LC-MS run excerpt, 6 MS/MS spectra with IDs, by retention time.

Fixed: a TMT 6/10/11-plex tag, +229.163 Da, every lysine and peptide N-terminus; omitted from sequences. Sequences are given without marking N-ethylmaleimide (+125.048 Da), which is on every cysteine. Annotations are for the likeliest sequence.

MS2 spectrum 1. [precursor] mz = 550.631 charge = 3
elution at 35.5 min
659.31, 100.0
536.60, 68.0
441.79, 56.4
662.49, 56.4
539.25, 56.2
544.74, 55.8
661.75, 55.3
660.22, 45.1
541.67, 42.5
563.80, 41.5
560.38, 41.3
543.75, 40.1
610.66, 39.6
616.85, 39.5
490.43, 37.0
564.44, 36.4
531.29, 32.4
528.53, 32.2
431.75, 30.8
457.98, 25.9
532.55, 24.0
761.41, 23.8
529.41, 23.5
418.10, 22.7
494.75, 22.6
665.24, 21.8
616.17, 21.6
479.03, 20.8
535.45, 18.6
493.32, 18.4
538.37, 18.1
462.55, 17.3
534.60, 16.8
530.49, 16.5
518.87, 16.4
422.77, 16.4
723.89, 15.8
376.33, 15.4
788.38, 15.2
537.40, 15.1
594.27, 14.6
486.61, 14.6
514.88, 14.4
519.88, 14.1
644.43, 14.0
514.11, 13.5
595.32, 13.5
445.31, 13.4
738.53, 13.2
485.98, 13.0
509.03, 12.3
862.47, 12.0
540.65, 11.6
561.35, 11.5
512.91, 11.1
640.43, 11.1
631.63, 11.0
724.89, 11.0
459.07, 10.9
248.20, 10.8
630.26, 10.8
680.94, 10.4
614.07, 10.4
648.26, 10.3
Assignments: {"418.10": "y3", "531.29": "y4", "788.38": "y6", "445.31": "y7²⁺", "490.43": "b2", "648.26": "b4", "761.41": "b5", "862.47": "b6", "431.75": "b6²⁺", "560.38": "b8²⁺", "616.85": "b9²⁺", "680.94": "b10²⁺", "738.53": "b11²⁺", "630.26": "b4-H2O", "544.74": "prec-H2O³⁺"}
Top hit: YPASLTQELQDR
ID confidence: very strong, 99%

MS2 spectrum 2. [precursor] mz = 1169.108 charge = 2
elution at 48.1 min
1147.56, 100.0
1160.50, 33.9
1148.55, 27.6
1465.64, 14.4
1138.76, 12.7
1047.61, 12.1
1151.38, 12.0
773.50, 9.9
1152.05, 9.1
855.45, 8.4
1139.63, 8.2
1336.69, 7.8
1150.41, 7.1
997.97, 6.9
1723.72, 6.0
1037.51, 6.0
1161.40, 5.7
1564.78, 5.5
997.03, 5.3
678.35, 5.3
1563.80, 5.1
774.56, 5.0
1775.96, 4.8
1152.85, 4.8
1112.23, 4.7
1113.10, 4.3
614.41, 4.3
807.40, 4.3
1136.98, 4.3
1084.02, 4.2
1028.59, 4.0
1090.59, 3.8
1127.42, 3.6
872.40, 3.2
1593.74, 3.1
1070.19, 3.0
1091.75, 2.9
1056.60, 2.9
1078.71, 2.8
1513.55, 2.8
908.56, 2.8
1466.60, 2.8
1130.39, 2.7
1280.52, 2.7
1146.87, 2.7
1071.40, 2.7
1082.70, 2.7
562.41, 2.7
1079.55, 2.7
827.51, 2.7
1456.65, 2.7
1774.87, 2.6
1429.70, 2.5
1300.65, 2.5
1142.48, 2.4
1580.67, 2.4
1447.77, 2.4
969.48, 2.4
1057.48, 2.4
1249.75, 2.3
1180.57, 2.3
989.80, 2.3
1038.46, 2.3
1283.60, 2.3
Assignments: {"614.41": "y6", "1180.57": "y11", "1456.65": "y13", "1593.74": "y14", "997.03": "y19²⁺", "1028.59": "b8", "1723.72": "b14", "1160.50": "prec-H2O²⁺"}
Top hit: DGTAAVHFEHAWGDGVAVLR
ID confidence: strong, 90%

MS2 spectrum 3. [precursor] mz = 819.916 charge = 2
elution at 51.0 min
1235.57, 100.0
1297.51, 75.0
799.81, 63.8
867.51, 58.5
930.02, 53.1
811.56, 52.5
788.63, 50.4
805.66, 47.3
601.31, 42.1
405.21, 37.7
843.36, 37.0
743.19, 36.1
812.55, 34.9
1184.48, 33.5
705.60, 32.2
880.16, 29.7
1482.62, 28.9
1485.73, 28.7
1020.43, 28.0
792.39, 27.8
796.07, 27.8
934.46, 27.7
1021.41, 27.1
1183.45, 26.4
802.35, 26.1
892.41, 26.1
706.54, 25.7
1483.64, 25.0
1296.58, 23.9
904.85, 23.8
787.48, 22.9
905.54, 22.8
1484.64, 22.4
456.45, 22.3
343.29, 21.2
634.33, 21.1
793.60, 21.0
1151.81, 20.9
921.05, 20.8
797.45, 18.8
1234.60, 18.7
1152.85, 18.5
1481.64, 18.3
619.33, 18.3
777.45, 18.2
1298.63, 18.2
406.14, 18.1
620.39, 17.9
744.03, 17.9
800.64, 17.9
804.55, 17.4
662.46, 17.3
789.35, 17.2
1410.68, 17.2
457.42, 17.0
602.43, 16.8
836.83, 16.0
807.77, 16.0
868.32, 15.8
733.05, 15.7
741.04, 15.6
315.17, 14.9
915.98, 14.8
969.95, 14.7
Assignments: {"405.21": "y3", "805.66": "y6", "1020.43": "y8", "1183.45": "y9", "1296.58": "y10", "343.29": "b1", "456.45": "b2", "619.33": "b3", "1234.60": "b8", "601.31": "b3-H2O", "315.17": "a1", "602.43": "b3-H2O 13C"}
Top hit: ILYSQCGDVMR
ID confidence: very strong, 99%

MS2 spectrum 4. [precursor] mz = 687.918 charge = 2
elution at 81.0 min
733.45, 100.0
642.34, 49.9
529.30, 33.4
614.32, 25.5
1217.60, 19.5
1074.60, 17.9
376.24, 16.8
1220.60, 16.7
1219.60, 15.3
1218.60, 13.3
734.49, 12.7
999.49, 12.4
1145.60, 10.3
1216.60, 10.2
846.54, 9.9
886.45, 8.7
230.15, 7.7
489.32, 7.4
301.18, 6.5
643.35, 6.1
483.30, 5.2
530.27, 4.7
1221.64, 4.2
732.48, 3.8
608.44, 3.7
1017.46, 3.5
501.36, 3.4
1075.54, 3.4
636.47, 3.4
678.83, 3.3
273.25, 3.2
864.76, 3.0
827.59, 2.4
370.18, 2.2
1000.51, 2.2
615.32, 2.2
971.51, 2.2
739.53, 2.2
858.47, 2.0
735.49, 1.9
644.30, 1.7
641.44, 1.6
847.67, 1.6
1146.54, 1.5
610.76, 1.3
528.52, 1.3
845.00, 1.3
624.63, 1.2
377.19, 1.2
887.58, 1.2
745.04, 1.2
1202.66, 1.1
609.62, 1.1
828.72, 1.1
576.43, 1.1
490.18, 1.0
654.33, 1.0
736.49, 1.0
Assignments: {"376.24": "y1", "489.32": "y2", "636.47": "y3", "733.45": "y4", "846.54": "y5", "1074.60": "y6", "301.18": "b1", "529.30": "b2", "642.34": "b3", "739.53": "b4", "886.45": "b5", "999.49": "b6", "273.25": "a1", "501.36": "a2", "614.32": "a3", "858.47": "a5", "971.51": "a6", "678.83": "prec-H2O²⁺", "377.19": "y1 13C", "490.18": "y2 13C", "530.27": "b2 13C", "643.35": "b3 13C", "734.49": "y4 13C", "847.67": "y5 13C", "887.58": "b5 13C", "1000.51": "b6 13C", "1075.54": "y6 13C"}
Top hit: ACIPFLK
ID confidence: very strong, 99%

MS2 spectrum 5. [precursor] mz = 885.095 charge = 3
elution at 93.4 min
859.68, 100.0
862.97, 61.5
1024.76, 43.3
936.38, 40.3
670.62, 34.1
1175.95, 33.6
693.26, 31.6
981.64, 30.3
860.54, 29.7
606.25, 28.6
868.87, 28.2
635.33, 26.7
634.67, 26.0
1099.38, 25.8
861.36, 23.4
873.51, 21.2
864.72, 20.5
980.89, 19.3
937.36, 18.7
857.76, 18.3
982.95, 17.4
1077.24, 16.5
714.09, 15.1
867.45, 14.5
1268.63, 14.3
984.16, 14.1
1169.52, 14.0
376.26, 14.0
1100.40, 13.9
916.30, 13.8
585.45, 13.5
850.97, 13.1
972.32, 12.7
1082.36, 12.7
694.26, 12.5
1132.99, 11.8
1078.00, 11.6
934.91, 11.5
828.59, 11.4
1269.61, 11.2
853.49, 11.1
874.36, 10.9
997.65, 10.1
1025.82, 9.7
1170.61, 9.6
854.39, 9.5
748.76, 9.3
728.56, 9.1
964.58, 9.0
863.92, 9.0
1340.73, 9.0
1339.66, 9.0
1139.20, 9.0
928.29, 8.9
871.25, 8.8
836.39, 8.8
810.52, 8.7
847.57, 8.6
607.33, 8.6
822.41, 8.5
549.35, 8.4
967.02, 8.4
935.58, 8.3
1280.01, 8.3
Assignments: {"549.35": "y4", "606.25": "y5", "693.26": "y6", "936.38": "y8", "1099.38": "y9", "997.65": "y17²⁺", "1169.52": "b8", "1268.63": "b9", "1339.66": "b10", "670.62": "b10²⁺", "714.09": "b11²⁺", "859.68": "b13²⁺", "980.89": "b15²⁺", "1024.76": "b16²⁺", "1175.95": "b19²⁺", "1082.36": "y9-NH3", "607.33": "y5 13C", "694.26": "y6 13C", "937.36": "y8 13C", "1100.40": "y9 13C", "1170.61": "b8 13C", "1269.61": "b9 13C", "1340.73": "b10 13C"}
Top hit: LTESPCALVASQYGWSGNMER
ID confidence: strong, 90%

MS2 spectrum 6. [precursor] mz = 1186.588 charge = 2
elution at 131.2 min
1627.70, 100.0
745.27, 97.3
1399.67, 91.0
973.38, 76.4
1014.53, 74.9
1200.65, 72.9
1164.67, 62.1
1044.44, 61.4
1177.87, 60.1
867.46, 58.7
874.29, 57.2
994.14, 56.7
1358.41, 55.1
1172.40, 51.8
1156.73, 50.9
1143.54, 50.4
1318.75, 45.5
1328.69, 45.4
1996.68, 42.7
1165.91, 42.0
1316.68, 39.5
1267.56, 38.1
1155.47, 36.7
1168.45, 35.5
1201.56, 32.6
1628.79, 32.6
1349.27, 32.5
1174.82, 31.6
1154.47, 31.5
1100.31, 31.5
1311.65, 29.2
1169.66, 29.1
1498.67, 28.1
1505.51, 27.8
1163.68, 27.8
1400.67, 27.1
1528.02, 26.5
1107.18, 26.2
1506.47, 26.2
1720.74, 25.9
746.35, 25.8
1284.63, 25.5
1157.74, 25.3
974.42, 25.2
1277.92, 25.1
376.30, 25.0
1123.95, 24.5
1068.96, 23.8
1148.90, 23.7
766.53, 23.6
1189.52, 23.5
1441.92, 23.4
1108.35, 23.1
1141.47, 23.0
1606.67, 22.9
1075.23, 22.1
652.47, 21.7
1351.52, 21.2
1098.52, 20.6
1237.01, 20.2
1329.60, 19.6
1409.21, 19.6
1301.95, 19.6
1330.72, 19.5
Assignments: {"376.30": "y1", "652.47": "y3", "766.53": "y4", "867.46": "y5", "1014.53": "y6", "1200.65": "y7", "1328.69": "y8", "1399.67": "y9", "1498.67": "y10", "1627.70": "y11", "745.27": "b4", "874.29": "b5", "973.38": "b6", "1044.44": "b7", "1172.40": "b8", "1358.41": "b9", "1505.51": "b10", "1606.67": "b11", "1720.74": "b12", "1311.65": "y8-NH3", "1154.47": "b8-H2O", "1155.47": "b8-NH3", "1177.87": "prec-H2O²⁺", "746.35": "b4 13C", "974.42": "b6 13C", "1201.56": "y7 13C", "1329.60": "y8 13C", "1400.67": "y9 13C", "1506.47": "b10 13C", "1628.79": "y11 13C"}
Top hit: DCGDEVAQWFTNYLK
ID confidence: very strong, 99%

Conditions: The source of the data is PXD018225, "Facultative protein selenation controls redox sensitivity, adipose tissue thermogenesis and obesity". The biological material was derived from Mus musculus. Tissue homogenized with TCEP and iodoacetamide or NEM alkylation, LysC/trypsin digestion, C18 SPE; nanoLC C18 180 min gradient, data-dependent MS/MS on Orbitrap (Fusion/Velos), some experiments with TMT SPS-MS3 quantitation. Digestion of the proteins employed trypsin. For these measurements the instrument was LTQ Orbitrap Velos and fragmentation was done by CID. Fragment tolerance: 0.5 m/z.